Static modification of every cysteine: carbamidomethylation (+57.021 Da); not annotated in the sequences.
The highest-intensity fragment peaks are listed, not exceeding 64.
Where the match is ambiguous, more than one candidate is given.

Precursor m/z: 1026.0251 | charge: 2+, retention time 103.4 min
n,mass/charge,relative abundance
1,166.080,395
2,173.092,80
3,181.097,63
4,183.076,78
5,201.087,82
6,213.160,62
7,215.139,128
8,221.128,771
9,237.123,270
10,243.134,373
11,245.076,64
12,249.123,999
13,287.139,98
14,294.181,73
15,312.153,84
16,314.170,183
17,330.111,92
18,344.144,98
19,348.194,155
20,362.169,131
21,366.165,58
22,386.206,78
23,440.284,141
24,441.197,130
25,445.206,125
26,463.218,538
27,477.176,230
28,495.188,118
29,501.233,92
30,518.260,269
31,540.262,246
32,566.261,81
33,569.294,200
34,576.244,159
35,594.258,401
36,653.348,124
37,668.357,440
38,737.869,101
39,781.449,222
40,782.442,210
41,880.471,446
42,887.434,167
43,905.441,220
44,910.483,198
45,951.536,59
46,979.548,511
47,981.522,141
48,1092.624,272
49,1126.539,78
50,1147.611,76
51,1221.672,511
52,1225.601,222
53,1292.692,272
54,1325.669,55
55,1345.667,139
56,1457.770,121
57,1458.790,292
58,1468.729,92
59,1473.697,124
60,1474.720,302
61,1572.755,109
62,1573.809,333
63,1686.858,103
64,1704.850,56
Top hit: TFVDMPTIKPVDEVLEAF
Confidence: good
Lower-ranked matches: n/a
Mods: none | Precursor error: +1.2 ppm | Explained intensity: 39% | Cleavages seen: 7 of 17 | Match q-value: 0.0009 | Species: Sordaria macrospora | Observed mass: 2050.036 Da | Residues whose order the peaks leave open: T1-F2, P6-I8, K9-L15, A17-F18
Explained peaks:
221.128,a2
237.123,y2
249.123,b2
312.153,int. PVD
314.170,int. LEA
344.144,int. VDE
348.194,b3
362.169,int. FVD
366.165,y3
440.284,int. PTIK
441.197,int. PVDE
445.206,b4-H2O
463.218,b4
540.262,int. PVDEV
566.261,a5
576.244,b5-H2O
594.258,b5
653.348,int. PVDEVL
887.434,b8-H2O
905.441,b8

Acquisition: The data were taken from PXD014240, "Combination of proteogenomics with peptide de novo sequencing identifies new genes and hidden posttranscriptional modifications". Material from Sordaria macrospora was analysed. Experimental condition: strain: R19027 (wild type); genotype: wild type; genome: PRJNA391581; material: mycelium; time: 7 days; medium: BMM liquid medium; method: trypsin digestion, pH 8. The digest was prepared with trypsin.